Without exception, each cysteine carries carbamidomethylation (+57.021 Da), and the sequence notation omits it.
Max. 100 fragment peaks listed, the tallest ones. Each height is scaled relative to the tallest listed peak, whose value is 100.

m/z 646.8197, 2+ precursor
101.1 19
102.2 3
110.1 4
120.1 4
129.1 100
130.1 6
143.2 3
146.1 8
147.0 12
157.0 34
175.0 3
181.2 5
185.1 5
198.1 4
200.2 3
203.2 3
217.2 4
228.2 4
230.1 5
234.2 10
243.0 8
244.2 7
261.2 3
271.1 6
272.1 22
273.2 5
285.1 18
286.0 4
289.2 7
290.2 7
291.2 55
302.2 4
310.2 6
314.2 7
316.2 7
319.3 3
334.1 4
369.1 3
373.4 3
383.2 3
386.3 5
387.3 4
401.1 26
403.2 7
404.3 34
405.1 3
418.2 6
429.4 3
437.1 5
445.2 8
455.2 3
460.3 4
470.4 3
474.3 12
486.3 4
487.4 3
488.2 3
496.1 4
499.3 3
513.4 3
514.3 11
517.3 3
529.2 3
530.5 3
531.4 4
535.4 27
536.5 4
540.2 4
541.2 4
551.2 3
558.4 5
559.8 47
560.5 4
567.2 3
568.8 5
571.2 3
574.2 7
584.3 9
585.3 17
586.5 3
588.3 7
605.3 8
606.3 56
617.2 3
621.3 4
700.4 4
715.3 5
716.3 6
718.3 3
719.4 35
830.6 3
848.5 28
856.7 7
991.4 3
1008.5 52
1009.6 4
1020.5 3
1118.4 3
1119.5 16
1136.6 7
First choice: GVQCELAMIGSK [firm]
Modified residues: only the fixed ones; Formula: C53H93N15O18S2; Theoretical neutral mass: 1291.6264 Da; Matched intensity: 57%; Backbone bonds with an ion: 10 of 11; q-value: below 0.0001; Order taken from the database: G1-V2
Fragment assignments:
- a2, 129.1
- y6, 606.3
- y3, 291.2
- y9, 1008.5
- y10-H2O++, 559.8
- y7, 719.4
- b2, 157.0
- y4, 404.3
- y8, 848.5
- y5, 535.4
- b3, 285.1
- y10-NH3, 1119.5
- y1, 147.0
- y2, 234.2
- b4, 445.2
- b5, 574.2
- y10, 1136.6
- y6-H2O, 588.3
- y9 isotope, 1009.6
- y5 isotope, 536.5
- y4 isotope, 405.1
- y5-H2O, 517.3
- y9-NH3, 991.4

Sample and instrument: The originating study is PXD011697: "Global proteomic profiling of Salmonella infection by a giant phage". Conditions of this sample: organism: Salmonella enterica serovar Typhimurium; material: cells; medium: M9CA medium with glucose. Protease: trypsin. Spectra were acquired on Orbitrap Fusion Lumos. Fragment m/z values are accurate only to about 0.5.